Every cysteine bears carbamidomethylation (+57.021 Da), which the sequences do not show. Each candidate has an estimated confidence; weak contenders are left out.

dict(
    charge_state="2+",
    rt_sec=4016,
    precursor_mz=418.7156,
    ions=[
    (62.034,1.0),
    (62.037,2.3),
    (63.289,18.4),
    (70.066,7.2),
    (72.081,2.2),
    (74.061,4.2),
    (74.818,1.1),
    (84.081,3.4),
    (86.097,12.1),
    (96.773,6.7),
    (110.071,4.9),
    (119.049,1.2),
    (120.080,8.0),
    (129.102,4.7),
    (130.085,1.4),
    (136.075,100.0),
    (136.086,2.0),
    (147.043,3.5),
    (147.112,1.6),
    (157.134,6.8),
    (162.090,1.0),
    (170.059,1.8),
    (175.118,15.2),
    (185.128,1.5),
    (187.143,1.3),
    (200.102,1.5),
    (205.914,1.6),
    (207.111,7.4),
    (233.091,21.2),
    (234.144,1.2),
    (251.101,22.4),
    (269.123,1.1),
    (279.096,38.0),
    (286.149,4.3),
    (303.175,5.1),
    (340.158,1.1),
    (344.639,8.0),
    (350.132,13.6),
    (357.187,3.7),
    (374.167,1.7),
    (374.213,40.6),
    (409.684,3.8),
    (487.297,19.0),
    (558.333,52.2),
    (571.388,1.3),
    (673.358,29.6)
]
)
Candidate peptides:
#1 YDAIAQR (prob. 99%)
PTMs: none
Formula: C36H57N11O12
Share of listed intensity explained: 74%
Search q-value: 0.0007
Peptide ends: one end was not made by the enzyme
Stretches of unproven order: none
Interpreted peaks: L/I immonium (86.097), Y immonium (136.075), AI-CO internal (157.134), y1 (175.118), AI internal (185.128), AQ internal (200.102), a2 (251.101), b2 (279.096), y2-NH3 (286.149), y2 (303.175), b3 (350.132), y3-NH3 (357.187), y3 (374.213), y4 (487.297), y5 (558.333), y6 (673.358)

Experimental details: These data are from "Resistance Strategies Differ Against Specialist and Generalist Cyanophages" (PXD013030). Experimental condition: organism: Synechococcus; treatment: cyanophage infection. Enzymatic digestion was performed using trypsin. Setup: Q Exactive, HCD.